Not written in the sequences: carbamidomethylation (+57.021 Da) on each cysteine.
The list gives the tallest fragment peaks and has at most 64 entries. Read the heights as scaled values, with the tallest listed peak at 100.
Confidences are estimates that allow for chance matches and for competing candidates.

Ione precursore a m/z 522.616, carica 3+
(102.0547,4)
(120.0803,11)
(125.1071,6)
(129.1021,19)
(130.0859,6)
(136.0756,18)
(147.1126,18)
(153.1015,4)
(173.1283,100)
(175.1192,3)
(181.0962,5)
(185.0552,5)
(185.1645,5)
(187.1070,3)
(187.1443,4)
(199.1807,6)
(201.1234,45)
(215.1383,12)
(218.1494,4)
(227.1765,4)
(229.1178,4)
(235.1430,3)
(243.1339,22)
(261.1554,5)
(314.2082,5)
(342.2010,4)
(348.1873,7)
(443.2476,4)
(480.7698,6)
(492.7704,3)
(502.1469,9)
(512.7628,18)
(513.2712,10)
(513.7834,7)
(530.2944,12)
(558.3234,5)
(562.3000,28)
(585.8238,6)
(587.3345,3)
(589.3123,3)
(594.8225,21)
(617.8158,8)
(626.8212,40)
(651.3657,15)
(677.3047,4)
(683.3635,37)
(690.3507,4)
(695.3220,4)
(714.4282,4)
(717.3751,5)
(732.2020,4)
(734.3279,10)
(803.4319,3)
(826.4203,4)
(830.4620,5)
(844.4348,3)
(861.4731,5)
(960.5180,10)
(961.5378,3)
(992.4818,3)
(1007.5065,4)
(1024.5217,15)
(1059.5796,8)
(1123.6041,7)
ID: SLIEVYM[Oxidation]RPLSNK (very strong)
Theoretical neutral mass: 1564.8283 Da | Matched intensity: 73%
Ions assigned: imm. E at 102.0547, y1-H2O at 129.1021, y1-NH3 at 130.0859, imm. Y at 136.0756, y1 at 147.1126, a2 at 173.1283, internal-LI-CO at 199.1807, b2 at 201.1234, internal-IE-CO at 215.1383, internal-LI at 227.1765, internal-EV at 229.1178, internal-IE at 243.1339, y2 at 261.1554, b3 at 314.2082, internal-IEV at 342.2010, y3 at 348.1873, b4 at 443.2476, y8-CH4SO++ at 480.7698, y8++ at 512.7628, y5 at 558.3234, y9++ at 562.3000, y10-CH4SO++ at 594.8225, y10-H2O++ at 617.8158, y10++ at 626.8212, y11-CH4SO++ at 651.3657, y11++ at 683.3635, y6 at 714.4282, y7-NH3 at 844.4348, y8-NH3 at 1007.5065, y8 at 1024.5217, y9 at 1123.6041

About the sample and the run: Sampled organism(s): Homo sapiens. Digestion: trypsin. The technique used to fragment the peptides was HCD.